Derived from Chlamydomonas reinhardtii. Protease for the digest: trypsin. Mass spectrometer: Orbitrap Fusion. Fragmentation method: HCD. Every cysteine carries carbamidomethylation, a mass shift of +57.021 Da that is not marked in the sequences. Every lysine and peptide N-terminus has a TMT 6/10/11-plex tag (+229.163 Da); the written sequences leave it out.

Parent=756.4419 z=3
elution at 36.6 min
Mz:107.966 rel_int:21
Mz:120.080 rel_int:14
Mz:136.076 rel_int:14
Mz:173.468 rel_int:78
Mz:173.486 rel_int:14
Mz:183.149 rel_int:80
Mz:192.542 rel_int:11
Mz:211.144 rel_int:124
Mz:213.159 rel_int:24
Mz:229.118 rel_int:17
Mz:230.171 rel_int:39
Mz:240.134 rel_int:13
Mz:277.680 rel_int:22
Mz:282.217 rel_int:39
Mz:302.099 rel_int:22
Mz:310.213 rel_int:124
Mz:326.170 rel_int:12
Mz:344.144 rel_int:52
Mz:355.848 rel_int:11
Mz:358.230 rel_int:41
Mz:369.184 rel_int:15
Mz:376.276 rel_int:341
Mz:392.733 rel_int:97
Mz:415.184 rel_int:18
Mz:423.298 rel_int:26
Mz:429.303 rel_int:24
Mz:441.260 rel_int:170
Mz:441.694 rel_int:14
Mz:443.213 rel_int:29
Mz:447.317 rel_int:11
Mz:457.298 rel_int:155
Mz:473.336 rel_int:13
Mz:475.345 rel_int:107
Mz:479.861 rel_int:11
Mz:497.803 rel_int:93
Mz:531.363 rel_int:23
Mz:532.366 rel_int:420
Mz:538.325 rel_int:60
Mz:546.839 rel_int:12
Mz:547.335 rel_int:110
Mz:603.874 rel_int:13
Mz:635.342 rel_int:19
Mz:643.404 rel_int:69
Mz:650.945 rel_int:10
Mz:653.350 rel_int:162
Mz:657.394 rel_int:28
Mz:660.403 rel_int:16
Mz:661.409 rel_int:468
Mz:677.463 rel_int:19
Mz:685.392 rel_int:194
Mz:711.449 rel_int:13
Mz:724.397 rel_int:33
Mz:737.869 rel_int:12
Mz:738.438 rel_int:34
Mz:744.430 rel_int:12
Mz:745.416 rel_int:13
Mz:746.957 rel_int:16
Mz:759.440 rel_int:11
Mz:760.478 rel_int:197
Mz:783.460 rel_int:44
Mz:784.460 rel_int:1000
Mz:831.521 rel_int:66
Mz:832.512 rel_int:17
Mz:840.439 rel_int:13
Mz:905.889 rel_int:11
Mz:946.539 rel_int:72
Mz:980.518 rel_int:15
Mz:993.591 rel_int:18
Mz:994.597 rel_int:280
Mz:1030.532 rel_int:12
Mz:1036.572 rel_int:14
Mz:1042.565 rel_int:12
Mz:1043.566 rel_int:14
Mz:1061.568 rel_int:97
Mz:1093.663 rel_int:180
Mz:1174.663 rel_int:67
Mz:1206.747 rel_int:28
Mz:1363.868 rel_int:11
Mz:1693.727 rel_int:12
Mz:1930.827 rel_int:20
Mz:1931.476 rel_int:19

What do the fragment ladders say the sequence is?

Precursor m/z 756.4419, charge 3+, neutral mass 2266.304 Da.

y series (read from the C-terminus; start 19.018, water plus a proton):
y1 376.276: +357.258 = K(+229.16)
y2 475.345: +99.069 = V
y3 532.366: +57.021 = G
y4 661.409: +129.043 = E
y5 760.478: +99.069 = V
y6 831.521: +71.043 = A
y7 946.539: +115.018 = D
y8 1061.568: +115.029 = D
y9 1174.663: +113.095 = L/I
Whole peptide (MH+) minus the last y ion: 1092.65 = an unread stretch

b series, N-terminal end first, starting from the mass of a proton (1.007):
b1 358.230: +357.223 = Q with the terminal +229.16
b2 457.298: +99.068 = V
b4 685.392: +228.094 = perhaps D + L/I, or E + V, or M + P, or N + N (order unknown)
b5 784.460: +99.068 = V
b7 994.597: +210.137 = perhaps L/I + P (order unknown)
b8 1093.663: +99.066 = V
b9 1206.747: +113.084 = L/I

So far the sequence reads QV{228.094}V{210.137}VLDDAVEGVK, with masses in place of the unread parts. Each L may be isoleucine.

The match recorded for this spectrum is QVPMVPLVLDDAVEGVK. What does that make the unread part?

PM weighs 228.093, for the gap of 228.094.
PL weighs 210.137, for the gap of 210.137.
Total: 2266.301 Da calculated, 2266.304 Da from the precursor.

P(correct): 0.99
What each peak is:
- internal-PL-CO, 183.149
- internal-PL, 211.144
- internal-LV, 213.159
- internal-LD, 229.118
- intact tag, 230.171
- internal-DDA, 302.099
- internal-VPL, 310.213
- internal-LDD, 344.144
- b1, 358.230
- y1, 376.276
- internal-LDDA, 415.184
- internal-PLVL, 423.298
- a2, 429.303
- internal-VLDD, 443.213
- b2, 457.298
- y2, 475.345
- y3, 532.366
- internal-PLVLD, 538.325
- y4-H2O, 643.404
- internal-PLVLDD, 653.350
- a4, 657.394
- y4, 661.409
- b4, 685.392
- y5, 760.478
- y13-NH3++, 783.460
- b5, 784.460
- y6, 831.521
- y7, 946.539
- b7, 994.597
- y8-H2O, 1043.566
- y8, 1061.568
- b8, 1093.663
- y9, 1174.663
- b9, 1206.747